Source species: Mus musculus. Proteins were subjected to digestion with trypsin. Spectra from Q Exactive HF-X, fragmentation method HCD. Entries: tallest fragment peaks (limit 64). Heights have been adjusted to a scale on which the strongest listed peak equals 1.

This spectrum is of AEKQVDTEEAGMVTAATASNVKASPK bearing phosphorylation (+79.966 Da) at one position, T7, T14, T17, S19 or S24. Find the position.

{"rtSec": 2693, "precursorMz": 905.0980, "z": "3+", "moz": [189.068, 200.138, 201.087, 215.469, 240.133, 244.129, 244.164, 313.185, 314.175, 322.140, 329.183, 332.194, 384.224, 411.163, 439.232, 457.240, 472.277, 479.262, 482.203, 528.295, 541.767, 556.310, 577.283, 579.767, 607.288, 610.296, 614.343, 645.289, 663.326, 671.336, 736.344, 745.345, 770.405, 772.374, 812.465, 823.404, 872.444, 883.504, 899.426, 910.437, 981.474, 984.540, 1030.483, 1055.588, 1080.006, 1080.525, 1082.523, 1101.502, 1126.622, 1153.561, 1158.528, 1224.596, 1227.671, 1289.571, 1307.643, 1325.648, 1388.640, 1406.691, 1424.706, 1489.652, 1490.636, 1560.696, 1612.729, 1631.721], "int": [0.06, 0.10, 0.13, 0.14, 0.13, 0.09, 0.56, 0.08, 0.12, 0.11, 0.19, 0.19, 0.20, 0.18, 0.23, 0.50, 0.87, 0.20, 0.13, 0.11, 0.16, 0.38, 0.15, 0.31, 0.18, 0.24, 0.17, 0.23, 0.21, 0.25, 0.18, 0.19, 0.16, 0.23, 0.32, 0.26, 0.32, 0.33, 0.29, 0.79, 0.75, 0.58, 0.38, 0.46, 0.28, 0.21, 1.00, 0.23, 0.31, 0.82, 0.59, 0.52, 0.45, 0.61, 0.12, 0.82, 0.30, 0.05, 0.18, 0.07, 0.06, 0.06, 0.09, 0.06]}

The modified site is S24, giving AEKQVDTEEAGMVTAATASNVKAS(+79.97)PK. Localization to S24 is in line with y3 at 411.163, y5 at 610.296 and y7 at 823.404; localization to S19 is not. A fit to y7 at 823.404, y8 at 910.437 and y9 at 981.474 is obtained with S24 and not with T17. Evidence: y8 at 910.437, y10 at 1082.523 and y11 at 1153.561. Fits S24. Does not fit T14.

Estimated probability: 98%
Explained peaks: 189.07 (internal GM) | 200.14 (internal KA) | 201.09 (b2) | 244.13 (internal TAA) | 244.16 (y2) | 313.19 (y3-98) | 329.18 (b3) | 384.22 (y4-98) | 411.16 (y3) | 439.23 (b4-18) | 457.24 (b4) | 482.20 (y4) | 528.30 (y11-98^2) | 541.77 (y10^2) | 556.31 (b5) | 577.28 (y11^2) | 579.77 (b11^2) | 610.30 (y5) | 614.34 (y13-98^2) | 645.29 (b12^2) | 663.33 (y13^2) | 671.34 (b6) | 736.34 (b14-18^2) | 745.35 (b14^2) | 772.37 (b7) | 812.47 (y8-98) | 823.40 (y7) | 872.44 (precursor-98^3) | 883.50 (y9-98) | 899.43 (precursor-17^3) | 910.44 (y8) | 981.47 (y9) | 984.54 (y10-98) | 1055.59 (y11-98) | 1082.52 (y10) | 1101.50 (b10) | 1126.62 (y12-98) | 1153.56 (y11) | 1158.53 (b11) | 1224.60 (y12) | 1227.67 (y13-98) | 1289.57 (b12) | 1307.64 (y13-18) | 1325.65 (y13) | 1388.64 (b13) | 1406.69 (y14-18) | 1424.71 (y14)